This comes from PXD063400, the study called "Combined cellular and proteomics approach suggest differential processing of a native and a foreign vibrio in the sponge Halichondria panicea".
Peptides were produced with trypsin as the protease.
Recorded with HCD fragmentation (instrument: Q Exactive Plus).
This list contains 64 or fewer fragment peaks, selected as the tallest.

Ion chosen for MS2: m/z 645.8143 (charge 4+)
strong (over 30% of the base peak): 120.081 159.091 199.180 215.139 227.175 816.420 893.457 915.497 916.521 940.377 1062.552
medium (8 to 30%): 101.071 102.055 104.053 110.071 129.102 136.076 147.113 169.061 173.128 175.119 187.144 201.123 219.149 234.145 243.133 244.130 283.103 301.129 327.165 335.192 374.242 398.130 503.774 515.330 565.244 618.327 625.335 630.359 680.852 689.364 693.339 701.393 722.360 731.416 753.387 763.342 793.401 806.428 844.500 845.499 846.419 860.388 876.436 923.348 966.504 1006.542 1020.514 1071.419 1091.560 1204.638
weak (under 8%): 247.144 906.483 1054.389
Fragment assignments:
* 147.11 = y1 +K
* 234.15 = y2 +S
* 335.19 = y3 +T
* 565.24 = y5 +DD
* 693.34 = y6 +K
* 806.43 = y7 +L
* 893.46 = y8 +S
* 1006.54 = y9 +I
* 503.77 = y9++
* 625.34 = y12++ +SGV
* 876.44 = y16++
* 722.36 = y19+++ +LYH
* 129.10 = y1-H2O
* 159.09 = y3-H2O++
* 680.85 = y13-H2O++
* 169.06 = b2-H2O
* 283.10 = b3-H2O
* 398.13 = b4-H2O
* 940.38 = b8-H2O
* 1071.42 = b9-H2O
* 102.06 = a1
* 244.13 = int. SGV
* 104.05 = imm M
* 110.07 = imm H
* 136.08 = imm Y
Proposed sequence: EGNDLYHEMIESGVISLKDDTSK
ID confidence: highly likely, 90%
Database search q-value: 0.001
Precursor neutral mass: 2579.228 Da
Residues whose order the peaks leave open: E1-D4, L5-H7, E8-E11, S12-V14